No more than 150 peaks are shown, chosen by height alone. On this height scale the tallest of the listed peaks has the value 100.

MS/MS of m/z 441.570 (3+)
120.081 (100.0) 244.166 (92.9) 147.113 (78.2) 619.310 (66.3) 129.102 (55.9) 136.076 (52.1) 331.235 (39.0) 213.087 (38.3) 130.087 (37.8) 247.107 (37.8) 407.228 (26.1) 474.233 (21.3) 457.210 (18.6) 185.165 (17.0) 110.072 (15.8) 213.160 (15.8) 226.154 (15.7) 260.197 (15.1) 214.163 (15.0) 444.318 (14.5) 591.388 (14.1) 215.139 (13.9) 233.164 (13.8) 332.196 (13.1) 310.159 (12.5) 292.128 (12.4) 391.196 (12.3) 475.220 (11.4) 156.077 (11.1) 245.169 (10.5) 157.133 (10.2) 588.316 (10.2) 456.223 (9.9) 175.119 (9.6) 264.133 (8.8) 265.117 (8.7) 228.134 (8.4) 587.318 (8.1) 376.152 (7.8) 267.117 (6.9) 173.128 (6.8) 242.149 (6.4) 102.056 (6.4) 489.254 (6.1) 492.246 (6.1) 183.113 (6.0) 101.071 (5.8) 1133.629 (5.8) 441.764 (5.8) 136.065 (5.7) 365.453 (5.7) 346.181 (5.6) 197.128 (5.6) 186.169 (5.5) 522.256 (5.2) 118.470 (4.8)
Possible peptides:
1. QYVTIVPDYPK: 99%
PTMs: none; Formula: C63H95N13O18; Intensity explained: 60%; Backbone bonds with an ion: 8 of 10; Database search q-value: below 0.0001
Annotated peaks: 101.07 (a1); 129.10 (y1-H2O); 130.09 (y1-NH3); 136.08 (immonium Y); 147.11 (y1); 185.17 (internal-IV-CO); 186.17 (internal-IV-CO M+1); 197.13 (internal-VP); 213.09 (internal-PD); 213.16 (internal-IV); 215.14 (internal-TI); 226.15 (y2-H2O); 244.17 (y2); 245.17 (y2 M+1); 264.13 (a2); 292.13 (b2); 310.16 (y5²⁺); 376.15 (internal-PDY); 391.20 (b3); 407.23 (y3); 474.23 (b4-H2O); 475.22 (b4-NH3); 492.25 (b4); 522.26 (y4); 587.32 (b5-H2O); 619.31 (y5)

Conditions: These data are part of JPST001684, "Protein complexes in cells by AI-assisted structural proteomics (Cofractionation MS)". This sample is of Bacillus subtilis subsp. subtilis str. 168 origin. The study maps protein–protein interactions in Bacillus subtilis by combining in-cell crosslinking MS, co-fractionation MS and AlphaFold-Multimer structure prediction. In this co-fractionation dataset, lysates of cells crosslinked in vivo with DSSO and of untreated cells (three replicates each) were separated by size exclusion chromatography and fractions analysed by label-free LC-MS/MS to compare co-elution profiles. The sample: strain: 168. enzyme=trypsin. Acquisition was done on Q Exactive.